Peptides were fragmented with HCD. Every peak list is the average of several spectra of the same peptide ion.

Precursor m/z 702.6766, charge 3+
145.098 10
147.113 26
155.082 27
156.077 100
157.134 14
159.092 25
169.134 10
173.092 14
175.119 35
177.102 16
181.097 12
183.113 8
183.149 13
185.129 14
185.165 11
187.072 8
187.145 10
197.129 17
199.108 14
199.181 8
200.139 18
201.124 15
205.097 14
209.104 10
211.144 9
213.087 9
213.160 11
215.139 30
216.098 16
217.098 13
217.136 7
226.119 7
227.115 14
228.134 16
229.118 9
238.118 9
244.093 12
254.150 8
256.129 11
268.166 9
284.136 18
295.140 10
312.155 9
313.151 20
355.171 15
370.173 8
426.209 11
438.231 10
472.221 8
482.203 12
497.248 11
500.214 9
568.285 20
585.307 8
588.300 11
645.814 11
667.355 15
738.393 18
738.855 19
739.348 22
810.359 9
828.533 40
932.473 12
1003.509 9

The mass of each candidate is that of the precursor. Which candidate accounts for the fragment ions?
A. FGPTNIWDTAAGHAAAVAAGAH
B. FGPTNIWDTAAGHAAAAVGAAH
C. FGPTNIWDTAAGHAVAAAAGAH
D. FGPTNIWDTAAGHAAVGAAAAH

C - FGPTNIWDTAAGHAVAAAAGAH.

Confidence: 0.99
Peak identities: y1 at 156.077, immonium W at 159.092, y16^2+ isotope at 739.348, y7 at 568.285, internal PTN at 313.151, y16^2+ at 738.855, y3 at 284.136, y9 at 738.393, a2 at 177.102, y4 at 355.171, y8 at 667.355, b2 at 205.097, y2 at 227.115, y11 at 932.473, internal GPT at 256.129, y6 at 497.248, y14^2+ at 588.300, y15^2+ at 645.814, y5 at 426.209, y10^2+ at 438.231, internal PTN-18 at 295.140, y2-18 at 209.104, b5-17 at 500.214, internal GPT-18 at 238.118, y12 at 1003.509, internal GPTN at 370.173